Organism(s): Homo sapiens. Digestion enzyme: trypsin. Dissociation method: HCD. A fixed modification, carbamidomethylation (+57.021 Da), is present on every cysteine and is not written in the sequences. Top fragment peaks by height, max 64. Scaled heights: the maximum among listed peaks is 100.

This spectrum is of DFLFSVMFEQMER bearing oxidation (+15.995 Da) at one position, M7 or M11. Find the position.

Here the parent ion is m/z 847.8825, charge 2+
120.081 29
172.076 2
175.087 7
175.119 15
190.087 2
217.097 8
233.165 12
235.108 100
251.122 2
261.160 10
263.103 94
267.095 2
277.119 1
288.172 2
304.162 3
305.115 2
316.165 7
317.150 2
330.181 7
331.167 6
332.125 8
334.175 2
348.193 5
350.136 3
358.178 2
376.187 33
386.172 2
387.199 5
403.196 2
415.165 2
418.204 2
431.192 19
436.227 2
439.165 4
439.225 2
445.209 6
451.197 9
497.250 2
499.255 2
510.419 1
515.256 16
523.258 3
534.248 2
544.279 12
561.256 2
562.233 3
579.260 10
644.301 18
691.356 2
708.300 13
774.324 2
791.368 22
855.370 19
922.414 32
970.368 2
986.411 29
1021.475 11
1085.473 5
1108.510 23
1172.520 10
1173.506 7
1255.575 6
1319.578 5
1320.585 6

The signal assigned to y_4 at 579.260, y_5 at 708.300 and y_6 at 855.370 is compatible with M11 and not with M7. So it is M11: DFLFSVMFEQM(+15.99)ER.

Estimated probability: 0.99
Labelled peaks: 175.119 y_1, 304.162 y_2, 451.197 y_3, 579.260 y_4, 708.300 y_5, 855.370 y_6, 986.411 y_7, 1085.473 y_8, 1172.520 y_9, 1319.578 y_10, 263.103 b_2, 376.187 b_3, 523.258 b_4, 387.199 y_3-CH4SO, 515.256 y_4-CH4SO, 562.233 y_4-NH3, 644.301 y_5-CH4SO, 791.368 y_6-CH4SO, 922.414 y_7-CH4SO, 1021.475 y_8-CH4SO, 1108.510 y_9-CH4SO, 1255.575 y_10-CH4SO, 358.178 b_3-H2O, 235.108 a_2, 348.193 a_3, 233.165 internal-FL-CO, 261.160 internal-FL, 277.119 internal-FE, 316.165 internal-FSV-H2O, 334.175 internal-FSV, 120.081 Imm-F, 1320.585 y_10 isotope